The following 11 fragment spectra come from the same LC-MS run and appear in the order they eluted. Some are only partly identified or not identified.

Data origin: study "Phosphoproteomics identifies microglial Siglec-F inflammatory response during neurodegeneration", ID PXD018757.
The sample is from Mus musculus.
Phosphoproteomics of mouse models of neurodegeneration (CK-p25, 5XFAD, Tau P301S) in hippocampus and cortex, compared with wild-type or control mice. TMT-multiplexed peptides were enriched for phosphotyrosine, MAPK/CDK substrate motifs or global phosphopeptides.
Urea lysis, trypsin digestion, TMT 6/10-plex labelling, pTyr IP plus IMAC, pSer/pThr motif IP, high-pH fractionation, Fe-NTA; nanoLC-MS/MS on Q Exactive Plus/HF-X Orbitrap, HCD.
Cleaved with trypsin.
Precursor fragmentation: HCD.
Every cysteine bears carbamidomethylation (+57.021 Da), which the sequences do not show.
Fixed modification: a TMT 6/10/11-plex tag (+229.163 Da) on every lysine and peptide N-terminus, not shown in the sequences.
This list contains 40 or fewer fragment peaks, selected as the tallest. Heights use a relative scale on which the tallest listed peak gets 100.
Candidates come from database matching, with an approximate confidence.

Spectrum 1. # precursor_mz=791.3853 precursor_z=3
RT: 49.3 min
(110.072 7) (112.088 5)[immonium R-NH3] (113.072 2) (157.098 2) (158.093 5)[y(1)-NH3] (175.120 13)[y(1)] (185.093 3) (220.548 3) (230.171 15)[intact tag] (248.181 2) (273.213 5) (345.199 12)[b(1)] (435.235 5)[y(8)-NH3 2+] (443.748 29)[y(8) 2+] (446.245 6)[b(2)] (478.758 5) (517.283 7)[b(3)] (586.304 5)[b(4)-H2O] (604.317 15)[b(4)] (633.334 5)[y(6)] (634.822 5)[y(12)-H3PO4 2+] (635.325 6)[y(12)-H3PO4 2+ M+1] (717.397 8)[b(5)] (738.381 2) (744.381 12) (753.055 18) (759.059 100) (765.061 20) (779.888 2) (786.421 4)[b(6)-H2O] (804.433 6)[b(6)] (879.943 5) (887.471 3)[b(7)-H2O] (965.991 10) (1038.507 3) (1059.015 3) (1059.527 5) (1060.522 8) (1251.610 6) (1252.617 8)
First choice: DTASLSTTPSES[Phospho]PRAQATSR (0.75); else DTASLSTTPS[Phospho]ESPRAQATSR (0.15); else DTASLSTT[Phospho]PSESPRAQATSR (0.10)
Precursor neutral mass: 2371.134 Da

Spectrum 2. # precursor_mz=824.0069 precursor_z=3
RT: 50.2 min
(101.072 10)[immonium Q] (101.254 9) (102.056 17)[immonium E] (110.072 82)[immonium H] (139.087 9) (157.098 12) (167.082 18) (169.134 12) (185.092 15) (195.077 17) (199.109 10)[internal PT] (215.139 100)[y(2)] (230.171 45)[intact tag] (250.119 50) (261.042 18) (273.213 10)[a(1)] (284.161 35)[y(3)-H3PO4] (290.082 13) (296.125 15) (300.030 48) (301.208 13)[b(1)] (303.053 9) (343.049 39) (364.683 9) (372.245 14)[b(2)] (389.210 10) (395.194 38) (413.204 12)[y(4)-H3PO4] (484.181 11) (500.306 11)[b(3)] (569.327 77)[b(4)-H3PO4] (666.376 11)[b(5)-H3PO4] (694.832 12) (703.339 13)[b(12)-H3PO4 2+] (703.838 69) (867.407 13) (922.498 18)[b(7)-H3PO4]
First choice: AAQS[Phospho]PQQHSSGDPTEEES[Phospho]PV (0.80); else AAQS[Phospho]PQQHSSGDPT[Phospho]EEESPV (0.10)
Precursor neutral mass: 2468.999 Da

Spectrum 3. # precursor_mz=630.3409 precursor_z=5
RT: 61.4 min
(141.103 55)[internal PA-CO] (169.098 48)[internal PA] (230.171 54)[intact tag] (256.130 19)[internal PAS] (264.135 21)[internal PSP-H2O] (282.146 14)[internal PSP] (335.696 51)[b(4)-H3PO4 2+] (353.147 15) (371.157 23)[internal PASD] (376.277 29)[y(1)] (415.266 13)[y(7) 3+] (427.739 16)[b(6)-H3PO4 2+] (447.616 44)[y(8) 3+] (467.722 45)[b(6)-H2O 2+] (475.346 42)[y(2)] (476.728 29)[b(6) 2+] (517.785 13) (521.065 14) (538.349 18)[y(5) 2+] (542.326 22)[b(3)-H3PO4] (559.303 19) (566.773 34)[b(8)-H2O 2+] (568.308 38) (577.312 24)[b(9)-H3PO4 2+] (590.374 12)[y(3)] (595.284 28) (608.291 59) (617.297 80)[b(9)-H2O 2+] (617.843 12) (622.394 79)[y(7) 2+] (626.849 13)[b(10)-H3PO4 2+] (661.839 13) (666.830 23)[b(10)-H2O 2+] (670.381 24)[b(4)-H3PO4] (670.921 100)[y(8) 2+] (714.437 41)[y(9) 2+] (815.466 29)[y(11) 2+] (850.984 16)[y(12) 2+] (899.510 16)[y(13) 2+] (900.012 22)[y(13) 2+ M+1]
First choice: RSS[Phospho]QPSPTTVPASDSPPAKQDVK (0.60); else RS[Phospho]SQPSPTTVPASDSPPAKQDVK (0.35)
Precursor neutral mass: 3146.668 Da

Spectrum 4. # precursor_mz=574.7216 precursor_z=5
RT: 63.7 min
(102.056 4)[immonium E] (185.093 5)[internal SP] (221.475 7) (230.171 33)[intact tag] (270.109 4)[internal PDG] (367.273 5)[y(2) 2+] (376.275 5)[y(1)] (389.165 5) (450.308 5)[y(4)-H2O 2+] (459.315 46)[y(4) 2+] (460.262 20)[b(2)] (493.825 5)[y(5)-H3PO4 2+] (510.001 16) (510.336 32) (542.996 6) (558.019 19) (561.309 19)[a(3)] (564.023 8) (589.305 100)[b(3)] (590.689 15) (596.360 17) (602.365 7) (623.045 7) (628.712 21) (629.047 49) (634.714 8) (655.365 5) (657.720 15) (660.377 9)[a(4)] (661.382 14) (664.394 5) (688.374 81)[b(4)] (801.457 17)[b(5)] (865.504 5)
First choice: TEEVLSPDGSPSKS[Phospho]PSKK (0.60); else TEEVLS[Phospho]PDGSPSKSPSKK (0.15); else TEEVLSPDGS[Phospho]PSKSPSKK (0.10); else TEEVLSPDGSPSKSPS[Phospho]KK (0.10)
Precursor neutral mass: 2868.572 Da

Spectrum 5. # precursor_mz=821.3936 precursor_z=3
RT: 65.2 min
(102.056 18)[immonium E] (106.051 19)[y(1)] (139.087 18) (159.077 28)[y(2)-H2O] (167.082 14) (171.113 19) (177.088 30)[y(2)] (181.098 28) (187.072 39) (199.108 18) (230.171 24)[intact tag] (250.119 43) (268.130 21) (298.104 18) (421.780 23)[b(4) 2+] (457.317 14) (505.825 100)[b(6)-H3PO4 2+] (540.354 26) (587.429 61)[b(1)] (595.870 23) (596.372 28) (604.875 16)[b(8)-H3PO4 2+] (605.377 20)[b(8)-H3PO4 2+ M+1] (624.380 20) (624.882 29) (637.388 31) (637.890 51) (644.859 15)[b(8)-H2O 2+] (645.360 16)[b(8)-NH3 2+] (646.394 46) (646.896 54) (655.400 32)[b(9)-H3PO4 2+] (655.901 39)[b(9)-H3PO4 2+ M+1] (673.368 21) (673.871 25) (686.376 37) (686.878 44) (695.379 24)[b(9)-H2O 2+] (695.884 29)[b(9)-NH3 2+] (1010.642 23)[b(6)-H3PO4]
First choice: KPASVS[Phospho]PTTPTS[Phospho]PTEGEAS (0.50); else KPASVS[Phospho]PTT[Phospho]PTSPTEGEAS (0.15); else KPASVS[Phospho]PTTPTSPT[Phospho]EGEAS (0.15); else KPASVS[Phospho]PTTPT[Phospho]SPTEGEAS (0.05)
Precursor neutral mass: 2461.159 Da

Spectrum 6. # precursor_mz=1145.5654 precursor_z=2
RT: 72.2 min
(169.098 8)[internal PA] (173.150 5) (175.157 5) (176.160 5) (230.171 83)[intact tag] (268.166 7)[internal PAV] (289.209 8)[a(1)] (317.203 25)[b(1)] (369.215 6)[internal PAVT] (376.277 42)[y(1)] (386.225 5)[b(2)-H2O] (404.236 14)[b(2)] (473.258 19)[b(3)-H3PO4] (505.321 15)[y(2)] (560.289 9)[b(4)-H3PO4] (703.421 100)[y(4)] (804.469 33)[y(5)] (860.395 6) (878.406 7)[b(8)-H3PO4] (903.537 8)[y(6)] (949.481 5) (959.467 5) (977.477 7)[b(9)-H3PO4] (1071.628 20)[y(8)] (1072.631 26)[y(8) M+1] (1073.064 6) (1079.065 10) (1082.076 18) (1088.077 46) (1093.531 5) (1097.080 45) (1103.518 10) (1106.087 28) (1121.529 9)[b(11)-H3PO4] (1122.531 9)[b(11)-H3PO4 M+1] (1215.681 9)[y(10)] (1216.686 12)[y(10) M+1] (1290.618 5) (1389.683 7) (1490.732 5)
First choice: SSS[Phospho]SSSSGVGSPAVTPTEK (0.35); else SSSS[Phospho]SSSGVGSPAVTPTEK (0.25); else SSSSS[Phospho]SSGVGSPAVTPTEK (0.15); else SSSSSS[Phospho]SGVGSPAVTPTEK (0.10)
Precursor neutral mass: 2289.116 Da

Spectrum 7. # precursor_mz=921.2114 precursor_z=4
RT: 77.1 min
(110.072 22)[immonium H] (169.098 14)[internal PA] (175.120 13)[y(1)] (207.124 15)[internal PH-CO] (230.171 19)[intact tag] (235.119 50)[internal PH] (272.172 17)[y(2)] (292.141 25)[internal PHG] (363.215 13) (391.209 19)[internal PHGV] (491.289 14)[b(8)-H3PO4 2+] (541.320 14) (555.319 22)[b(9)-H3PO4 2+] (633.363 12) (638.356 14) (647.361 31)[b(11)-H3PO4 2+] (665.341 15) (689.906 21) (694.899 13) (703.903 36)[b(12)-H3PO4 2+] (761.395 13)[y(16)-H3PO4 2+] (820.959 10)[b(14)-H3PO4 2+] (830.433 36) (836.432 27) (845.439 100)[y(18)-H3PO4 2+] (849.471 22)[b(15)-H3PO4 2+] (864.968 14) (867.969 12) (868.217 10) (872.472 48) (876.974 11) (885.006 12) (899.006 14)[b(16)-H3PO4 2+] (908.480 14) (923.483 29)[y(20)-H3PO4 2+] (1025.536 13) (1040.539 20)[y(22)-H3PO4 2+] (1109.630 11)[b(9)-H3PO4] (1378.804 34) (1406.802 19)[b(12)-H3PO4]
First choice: AS[Phospho]RPLSASQPSLPHGVPAPSPAASARPASSST[Phospho]PR (0.20); else ASRPLS[Phospho]ASQPSLPHGVPAPSPAASARPASSST[Phospho]PR (0.10); else ASRPLSAS[Phospho]QPSLPHGVPAPSPAASARPASSST[Phospho]PR (0.05); else AS[Phospho]RPLSASQPSLPHGVPAPS[Phospho]PAASARPASSSTPR (0.05)
Precursor neutral mass: 3680.816 Da

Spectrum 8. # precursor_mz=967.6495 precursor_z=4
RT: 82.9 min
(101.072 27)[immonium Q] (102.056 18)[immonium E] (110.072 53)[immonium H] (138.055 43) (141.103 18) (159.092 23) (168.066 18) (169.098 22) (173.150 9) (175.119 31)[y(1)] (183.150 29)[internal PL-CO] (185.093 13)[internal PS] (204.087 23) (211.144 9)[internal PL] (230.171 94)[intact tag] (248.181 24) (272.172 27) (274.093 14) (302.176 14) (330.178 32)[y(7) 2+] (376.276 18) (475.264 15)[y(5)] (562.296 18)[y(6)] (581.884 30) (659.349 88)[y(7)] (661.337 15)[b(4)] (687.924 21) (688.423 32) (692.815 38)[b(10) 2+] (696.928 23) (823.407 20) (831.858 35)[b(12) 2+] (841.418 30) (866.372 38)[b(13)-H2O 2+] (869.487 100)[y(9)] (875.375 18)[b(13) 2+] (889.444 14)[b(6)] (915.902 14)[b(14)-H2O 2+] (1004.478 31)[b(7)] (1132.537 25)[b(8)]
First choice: SQSELDDQHDYDSVAS[Phospho]DEDT[Phospho]DQEPLPSAGATR (0.35); else SQSELDDQHDYDS[Phospho]VASDEDT[Phospho]DQEPLPSAGATR (0.25); else SQSELDDQHDYDS[Phospho]VAS[Phospho]DEDTDQEPLPSAGATR (0.25)
Precursor neutral mass: 3866.569 Da

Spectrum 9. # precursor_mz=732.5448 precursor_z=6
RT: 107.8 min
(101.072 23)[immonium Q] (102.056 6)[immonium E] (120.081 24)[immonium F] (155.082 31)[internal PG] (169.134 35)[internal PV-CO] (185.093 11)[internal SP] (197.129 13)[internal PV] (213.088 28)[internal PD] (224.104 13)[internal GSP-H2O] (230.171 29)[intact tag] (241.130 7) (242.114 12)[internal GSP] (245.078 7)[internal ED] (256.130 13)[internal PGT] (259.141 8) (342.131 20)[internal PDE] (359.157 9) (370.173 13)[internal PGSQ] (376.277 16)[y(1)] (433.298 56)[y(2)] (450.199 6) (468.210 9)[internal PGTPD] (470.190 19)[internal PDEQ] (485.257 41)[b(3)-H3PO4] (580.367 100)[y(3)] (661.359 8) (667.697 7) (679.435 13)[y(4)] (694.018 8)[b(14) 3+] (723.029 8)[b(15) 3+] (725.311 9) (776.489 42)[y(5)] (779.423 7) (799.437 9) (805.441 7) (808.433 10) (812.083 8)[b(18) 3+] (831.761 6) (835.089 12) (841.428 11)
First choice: EGS[Phospho]PLKEESLAREDSPLGSPGSQPGTPDEQPVFGK (0.70); else EGSPLKEESLAREDS[Phospho]PLGSPGSQPGTPDEQPVFGK (0.05); else EGSPLKEESLAREDSPLGS[Phospho]PGSQPGTPDEQPVFGK (0.05)
Precursor neutral mass: 4389.225 Da

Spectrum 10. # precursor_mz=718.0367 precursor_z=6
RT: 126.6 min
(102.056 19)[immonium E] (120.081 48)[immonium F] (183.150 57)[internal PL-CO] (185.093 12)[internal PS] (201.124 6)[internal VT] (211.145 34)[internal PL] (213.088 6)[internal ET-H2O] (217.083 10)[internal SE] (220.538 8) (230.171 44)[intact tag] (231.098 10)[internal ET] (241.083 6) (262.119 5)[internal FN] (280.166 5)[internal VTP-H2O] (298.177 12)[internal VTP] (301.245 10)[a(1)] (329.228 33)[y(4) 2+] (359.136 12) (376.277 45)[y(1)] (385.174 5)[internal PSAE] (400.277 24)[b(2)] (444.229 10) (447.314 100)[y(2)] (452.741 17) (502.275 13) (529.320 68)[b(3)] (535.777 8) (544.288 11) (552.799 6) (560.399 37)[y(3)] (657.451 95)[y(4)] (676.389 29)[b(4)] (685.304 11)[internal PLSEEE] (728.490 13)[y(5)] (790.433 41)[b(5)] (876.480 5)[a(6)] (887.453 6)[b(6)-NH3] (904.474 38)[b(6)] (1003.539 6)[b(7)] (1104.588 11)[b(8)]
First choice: VAEFNNVTPLSEEEVTSVKDM[Oxidation]S[Phospho]PSAETEAPLAK (0.30); else VAEFNNVTPLSEEEVTSVKDM[Oxidation]SPSAET[Phospho]EAPLAK (0.25); else VAEFNNVTPLSEEEVTSVKDM[Oxidation]SPS[Phospho]AETEAPLAK (0.10); else VAEFNNVTPLS[Phospho]EEEVTSVKDM[Oxidation]SPSAETEAPLAK (0.10)
Precursor neutral mass: 4302.177 Da

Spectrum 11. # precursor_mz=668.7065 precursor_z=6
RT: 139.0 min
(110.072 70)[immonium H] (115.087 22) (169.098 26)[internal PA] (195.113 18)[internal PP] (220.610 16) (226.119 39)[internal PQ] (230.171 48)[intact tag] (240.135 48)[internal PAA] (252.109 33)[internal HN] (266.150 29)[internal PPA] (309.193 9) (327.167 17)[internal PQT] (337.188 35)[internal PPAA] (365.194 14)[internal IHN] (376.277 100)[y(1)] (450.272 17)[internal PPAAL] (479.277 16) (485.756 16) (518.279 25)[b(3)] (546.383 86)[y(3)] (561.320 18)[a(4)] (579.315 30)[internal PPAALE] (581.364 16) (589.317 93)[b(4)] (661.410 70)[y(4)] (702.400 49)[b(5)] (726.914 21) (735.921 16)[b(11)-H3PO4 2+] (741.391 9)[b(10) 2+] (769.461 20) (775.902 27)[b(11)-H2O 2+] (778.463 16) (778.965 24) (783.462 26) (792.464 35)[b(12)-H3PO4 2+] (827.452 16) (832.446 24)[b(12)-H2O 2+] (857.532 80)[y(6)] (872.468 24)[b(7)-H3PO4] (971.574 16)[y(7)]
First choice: NSSAITS[Phospho]PKGSLPPAALEPQTTVIHNPVDGIK (0.70); else NSSAIT[Phospho]SPKGSLPPAALEPQTTVIHNPVDGIK (0.15)
Precursor neutral mass: 4006.195 Da